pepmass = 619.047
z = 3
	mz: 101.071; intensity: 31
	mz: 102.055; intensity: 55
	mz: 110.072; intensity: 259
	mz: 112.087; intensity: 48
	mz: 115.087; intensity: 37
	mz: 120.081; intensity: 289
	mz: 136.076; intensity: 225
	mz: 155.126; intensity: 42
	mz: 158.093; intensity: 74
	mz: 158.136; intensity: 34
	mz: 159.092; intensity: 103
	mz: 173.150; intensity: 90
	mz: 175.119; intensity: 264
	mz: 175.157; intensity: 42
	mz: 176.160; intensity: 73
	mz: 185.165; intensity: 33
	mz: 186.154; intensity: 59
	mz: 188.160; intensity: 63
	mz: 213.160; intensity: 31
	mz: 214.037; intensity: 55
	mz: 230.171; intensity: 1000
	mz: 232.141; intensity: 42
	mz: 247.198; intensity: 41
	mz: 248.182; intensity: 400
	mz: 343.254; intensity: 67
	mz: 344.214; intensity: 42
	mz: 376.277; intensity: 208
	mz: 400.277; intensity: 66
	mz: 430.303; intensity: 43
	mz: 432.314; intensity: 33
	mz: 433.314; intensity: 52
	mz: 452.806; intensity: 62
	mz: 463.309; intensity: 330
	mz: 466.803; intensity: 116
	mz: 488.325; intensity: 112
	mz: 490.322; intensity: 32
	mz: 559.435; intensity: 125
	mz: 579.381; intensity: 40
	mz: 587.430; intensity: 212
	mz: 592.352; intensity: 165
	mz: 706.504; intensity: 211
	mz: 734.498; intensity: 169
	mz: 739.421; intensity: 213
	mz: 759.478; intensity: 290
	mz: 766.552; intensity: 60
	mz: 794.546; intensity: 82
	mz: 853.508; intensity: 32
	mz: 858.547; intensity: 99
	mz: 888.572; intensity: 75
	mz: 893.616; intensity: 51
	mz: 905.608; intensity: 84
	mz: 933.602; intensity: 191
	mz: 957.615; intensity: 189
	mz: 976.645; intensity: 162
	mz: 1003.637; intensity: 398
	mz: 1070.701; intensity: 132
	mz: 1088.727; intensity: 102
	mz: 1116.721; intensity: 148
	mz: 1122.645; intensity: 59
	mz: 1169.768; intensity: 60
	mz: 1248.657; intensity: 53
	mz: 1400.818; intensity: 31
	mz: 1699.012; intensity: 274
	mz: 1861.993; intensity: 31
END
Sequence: [TMT6plex]-K[TMT6plex]FPTAIFESK[TMT6plex]
Confidence: confident
PTMs: a TMT 6/10/11-plex tag on the N-terminus, a TMT 6/10/11-plex tag on K1 and a TMT 6/10/11-plex tag on K10
Theoretical neutral mass: 1854.1224 Da
Cleavages seen: 8 of 9
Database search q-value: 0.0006
Identified fragments:
mz,ion
376.277,y1+
463.309,y2+
592.352,y3+
739.421,y4+
587.430,b1+
734.498,b2+
466.803,b4++
1003.637,b5+
1116.721,b6+
559.435,a1+
706.504,a2+
1088.727,a6+
102.055,Imm-E
120.081,Imm-F
230.171,whole tag

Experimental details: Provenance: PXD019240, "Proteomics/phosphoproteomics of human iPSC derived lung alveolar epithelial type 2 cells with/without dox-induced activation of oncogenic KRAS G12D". Sample from Homo sapiens. The sample: strain: iPSC line with NKX2-1 GFP and SFTPC tdTomato reporters; material: iPSC-derived alveolar epithelial type 2 cells; genotype: doxycycline-inducible KRAS G12D in AAVS1; extract: whole proteome; tmt mix: doxycycline vs vehicle. Protease: trypsin. The instrument was Q Exactive HF-X. Note that fragments of known charge are reported as if singly charged.